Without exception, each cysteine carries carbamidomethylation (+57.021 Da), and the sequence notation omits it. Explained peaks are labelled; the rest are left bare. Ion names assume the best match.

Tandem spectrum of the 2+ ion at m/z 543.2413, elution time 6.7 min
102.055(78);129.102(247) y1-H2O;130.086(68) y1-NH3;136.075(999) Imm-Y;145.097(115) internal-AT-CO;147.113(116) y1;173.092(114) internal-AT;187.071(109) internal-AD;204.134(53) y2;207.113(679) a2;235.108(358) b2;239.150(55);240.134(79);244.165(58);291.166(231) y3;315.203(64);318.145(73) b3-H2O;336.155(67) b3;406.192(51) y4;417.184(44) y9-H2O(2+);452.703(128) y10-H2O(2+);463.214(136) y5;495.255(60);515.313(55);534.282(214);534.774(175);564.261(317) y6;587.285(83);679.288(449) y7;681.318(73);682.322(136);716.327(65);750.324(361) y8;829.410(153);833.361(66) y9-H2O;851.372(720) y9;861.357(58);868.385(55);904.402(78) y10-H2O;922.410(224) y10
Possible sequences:
1. YATADTGDSGK	99%
PTMs: none
Theoretical neutral mass: 1084.4673 Da
Matched intensity: 80%
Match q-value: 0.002
Neutral mass: 1084.468 Da
Specificity: one end was not made by the enzyme
Residues whose order the peaks leave open: none

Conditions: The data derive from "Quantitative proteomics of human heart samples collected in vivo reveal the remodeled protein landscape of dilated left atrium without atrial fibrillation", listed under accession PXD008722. The material is from Homo sapiens. The sample: material: right atrium biopsy; clinical group: mitral valve regurgitation; fraction: 5. Proteolysis was carried out with trypsin. The instrument was Q Exactive, and the fragmentation method was HCD.